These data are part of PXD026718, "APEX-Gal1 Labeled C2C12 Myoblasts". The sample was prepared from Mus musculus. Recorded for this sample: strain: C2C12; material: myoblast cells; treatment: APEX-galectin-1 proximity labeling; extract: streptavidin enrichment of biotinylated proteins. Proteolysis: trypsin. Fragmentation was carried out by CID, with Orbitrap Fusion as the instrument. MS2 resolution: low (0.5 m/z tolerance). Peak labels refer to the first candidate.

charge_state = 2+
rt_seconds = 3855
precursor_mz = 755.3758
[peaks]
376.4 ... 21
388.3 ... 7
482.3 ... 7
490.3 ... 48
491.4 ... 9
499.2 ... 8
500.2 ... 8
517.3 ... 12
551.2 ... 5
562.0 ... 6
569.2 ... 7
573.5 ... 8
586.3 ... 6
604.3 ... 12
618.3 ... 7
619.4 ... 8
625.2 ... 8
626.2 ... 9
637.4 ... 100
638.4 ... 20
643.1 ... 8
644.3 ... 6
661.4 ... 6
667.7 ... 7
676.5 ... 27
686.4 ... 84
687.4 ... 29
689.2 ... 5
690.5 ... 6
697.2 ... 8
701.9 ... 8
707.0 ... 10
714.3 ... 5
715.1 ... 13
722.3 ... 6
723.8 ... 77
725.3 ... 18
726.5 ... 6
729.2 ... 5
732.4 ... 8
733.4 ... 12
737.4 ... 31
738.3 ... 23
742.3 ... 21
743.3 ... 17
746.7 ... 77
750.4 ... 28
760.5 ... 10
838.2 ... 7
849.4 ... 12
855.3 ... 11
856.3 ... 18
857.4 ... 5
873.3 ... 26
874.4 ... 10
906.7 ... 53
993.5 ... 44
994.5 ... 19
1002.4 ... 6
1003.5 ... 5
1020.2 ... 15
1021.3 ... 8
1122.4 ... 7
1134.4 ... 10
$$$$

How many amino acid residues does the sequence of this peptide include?
Its length is 12 residues.

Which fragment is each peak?
y1 +K[TMT6plex] at 376.4, y2 +N at 490.3, y3 +M[Oxidation] at 637.4, y4 +I at 750.4, y5 +V at 849.4, y6 +G at 906.7, y7 +S at 993.5, y8^2 +E at 562.0, y10^2 +ND at 676.5, b4 at 388.3, b5 +E at 517.3, b6 +S at 604.3, b7 +G at 661.4, b8 +V at 760.5, b9 +I at 873.3, b10 +M[Oxidation] at 1020.2, b11 +N at 1134.4, y4-NH3 at 733.4, b5-H2O at 499.2, b5-NH3 at 500.2, b6-H2O at 586.3, b7-H2O at 643.1, b8-H2O at 742.3, b9-H2O at 855.3, b9-NH3 at 856.3, b10-H2O at 1002.4, prec-H2O^2 at 746.7, y2 M+1 at 491.4, y3 M+1 at 638.4, b9-NH3 M+1 at 857.4, b9 M+1 at 874.4, y7 M+1 at 994.5, b10 M+1 at 1021.3

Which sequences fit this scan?
1. SANDESGVIM[Oxidation]NK[TMT6plex] | confident

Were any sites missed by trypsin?
Zero missed sites.

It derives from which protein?
Retinoic acid early-inducible protein 1-alpha (Raet1a, O08602), residues 161 to 172; number of other genes with the same peptide: 4.